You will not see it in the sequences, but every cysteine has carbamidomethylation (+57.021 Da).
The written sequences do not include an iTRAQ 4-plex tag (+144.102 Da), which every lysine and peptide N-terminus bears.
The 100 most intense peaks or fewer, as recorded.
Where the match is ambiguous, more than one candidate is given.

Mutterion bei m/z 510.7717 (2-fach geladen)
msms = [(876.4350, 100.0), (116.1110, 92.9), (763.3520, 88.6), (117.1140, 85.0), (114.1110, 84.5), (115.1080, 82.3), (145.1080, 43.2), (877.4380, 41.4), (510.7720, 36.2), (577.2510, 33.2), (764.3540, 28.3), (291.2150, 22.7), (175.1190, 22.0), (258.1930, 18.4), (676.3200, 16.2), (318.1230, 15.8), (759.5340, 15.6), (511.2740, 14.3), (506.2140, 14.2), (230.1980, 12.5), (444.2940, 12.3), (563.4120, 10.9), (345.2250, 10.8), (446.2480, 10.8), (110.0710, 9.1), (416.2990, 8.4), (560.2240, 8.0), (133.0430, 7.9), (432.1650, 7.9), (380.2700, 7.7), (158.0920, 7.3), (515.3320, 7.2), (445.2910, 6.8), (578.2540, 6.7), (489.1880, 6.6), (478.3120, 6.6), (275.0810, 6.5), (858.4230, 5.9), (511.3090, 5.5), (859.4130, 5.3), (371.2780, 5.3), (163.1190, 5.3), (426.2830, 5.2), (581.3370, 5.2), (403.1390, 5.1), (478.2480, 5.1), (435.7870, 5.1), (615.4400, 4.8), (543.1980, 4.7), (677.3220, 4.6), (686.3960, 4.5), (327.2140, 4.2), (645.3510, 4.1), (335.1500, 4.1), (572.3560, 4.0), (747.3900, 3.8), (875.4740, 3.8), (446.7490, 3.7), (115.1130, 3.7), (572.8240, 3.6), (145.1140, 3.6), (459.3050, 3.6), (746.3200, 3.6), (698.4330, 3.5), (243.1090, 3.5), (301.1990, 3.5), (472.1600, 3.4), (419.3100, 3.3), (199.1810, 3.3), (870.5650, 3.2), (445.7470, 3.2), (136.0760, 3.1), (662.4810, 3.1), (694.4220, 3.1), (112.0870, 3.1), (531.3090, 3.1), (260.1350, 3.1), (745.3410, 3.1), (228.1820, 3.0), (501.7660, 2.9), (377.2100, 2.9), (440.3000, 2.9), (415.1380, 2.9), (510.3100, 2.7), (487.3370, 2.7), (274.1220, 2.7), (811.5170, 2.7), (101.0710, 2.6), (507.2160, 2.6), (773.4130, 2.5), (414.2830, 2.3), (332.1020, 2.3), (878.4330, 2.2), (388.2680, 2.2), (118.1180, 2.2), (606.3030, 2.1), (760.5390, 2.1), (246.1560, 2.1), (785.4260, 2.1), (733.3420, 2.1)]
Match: LSVAGNCR
Est. probability: 99%
Modified residues: only the fixed ones
Molecular formula: C38[13C]3H73N14[15N]O13S
Matched intensity: 68%
Backbone bonds with an ion: 7 of 7
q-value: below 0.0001
Protein match: NADH-ubiquinone oxidoreductase 75 kDa subunit, mitochondrial (Ndufs1, Q91VD9)
Observed mass: 1019.529 Da
Order not shown by the fragments: none
Peak labels: y1 +R at 175.1190, y2 +C at 335.1500, y4 +GN at 506.2140, y5 +A at 577.2510, y6 +V at 676.3200, y7 +S at 763.3520, b1 +L at 258.1930, b2 +S at 345.2250, b3 +V at 444.2940, b4 +A at 515.3320, b5 +G at 572.3560, b6 +N at 686.3960, y1-NH3 at 158.0920, y2-NH3 at 318.1230, y3-NH3 at 432.1650, y4-NH3 at 489.1880, y5-NH3 at 560.2240, y7-H2O at 745.3410, y7-NH3 at 746.3200, b2-H2O at 327.2140, b3-H2O at 426.2830, a1 at 230.1980, a3 at 416.2990, a4 at 487.3370, precursor-H2O²⁺ at 501.7660, precursor²⁺ at 510.7720, int(AGN) at 243.1090, int(NC) at 275.0810, int(GNC) at 332.1020, int(AGNC) at 403.1390, imm. R-NH3 at 112.0870, imm. C(cam) at 133.0430, intact tag at 145.1080, reporter ion at 114.1110, reporter ion at 115.1080, reporter ion at 115.1130, reporter ion at 116.1110, reporter ion at 117.1140, reporter ion M+1 at 118.1180, y4 M+1 at 507.2160, precursor²⁺ M+1 at 511.2740, y5 M+1 at 578.2540, y6 M+1 at 677.3220, y7 M+1 at 764.3540

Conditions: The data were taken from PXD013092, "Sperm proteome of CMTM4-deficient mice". The sample was obtained from Mus musculus. Cmtm4 knockout mice made by CRISPR-Cas9 show male infertility. Sperm proteins from pooled knockout and wild-type mice were compared by iTRAQ-labelled quantitative proteomics. Conditions of this sample: material: sperm; itraq mix: Cmtm4 knockout and wild type. Digestion was done with trypsin. Instrument of acquisition: Q Exactive.